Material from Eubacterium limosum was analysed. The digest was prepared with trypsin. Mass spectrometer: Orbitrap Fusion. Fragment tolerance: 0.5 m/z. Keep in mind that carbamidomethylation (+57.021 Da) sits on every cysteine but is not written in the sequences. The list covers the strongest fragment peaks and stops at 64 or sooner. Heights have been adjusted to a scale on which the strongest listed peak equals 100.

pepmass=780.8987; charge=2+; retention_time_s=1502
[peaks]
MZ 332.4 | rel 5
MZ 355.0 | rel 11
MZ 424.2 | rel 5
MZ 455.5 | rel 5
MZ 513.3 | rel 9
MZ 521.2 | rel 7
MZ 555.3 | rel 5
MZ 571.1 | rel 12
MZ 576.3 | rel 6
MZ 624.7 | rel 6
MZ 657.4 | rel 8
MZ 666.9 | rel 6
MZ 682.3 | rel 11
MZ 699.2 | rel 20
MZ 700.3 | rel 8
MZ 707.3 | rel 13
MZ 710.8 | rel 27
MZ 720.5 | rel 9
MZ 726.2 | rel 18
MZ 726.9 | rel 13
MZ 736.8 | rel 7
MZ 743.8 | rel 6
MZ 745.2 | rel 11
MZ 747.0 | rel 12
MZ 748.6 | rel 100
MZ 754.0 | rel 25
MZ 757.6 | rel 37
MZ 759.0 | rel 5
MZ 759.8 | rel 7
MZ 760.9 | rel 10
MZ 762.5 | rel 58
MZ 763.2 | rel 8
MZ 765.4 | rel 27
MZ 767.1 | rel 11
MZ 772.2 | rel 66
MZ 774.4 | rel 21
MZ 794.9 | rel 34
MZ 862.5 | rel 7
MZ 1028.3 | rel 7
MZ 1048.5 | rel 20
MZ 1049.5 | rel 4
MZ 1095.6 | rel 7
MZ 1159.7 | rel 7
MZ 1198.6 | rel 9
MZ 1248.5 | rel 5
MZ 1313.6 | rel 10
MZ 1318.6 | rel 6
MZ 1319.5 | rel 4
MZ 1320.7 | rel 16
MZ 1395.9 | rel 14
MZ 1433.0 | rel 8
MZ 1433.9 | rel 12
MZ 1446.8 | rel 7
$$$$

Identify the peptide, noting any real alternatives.
#1 KIAAEWGIEEADTK	secure

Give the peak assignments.
513.3 → b5
624.7 → y11++
657.4 → b12++
682.3 → b6-NH3
699.2 → b6
700.3 → b6 M+1
772.2 → parent-H2O++
862.5 → y8
1048.5 → y9
1049.5 → y9 M+1
1159.7 → y10-H2O
1198.6 → b11
1248.5 → y11
1313.6 → b12

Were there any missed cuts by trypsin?
1 skipped, after K1.

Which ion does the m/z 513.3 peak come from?
m/z 513.3 is labelled b5, which refers to the first 5 residues (KIAAE), charge 1+.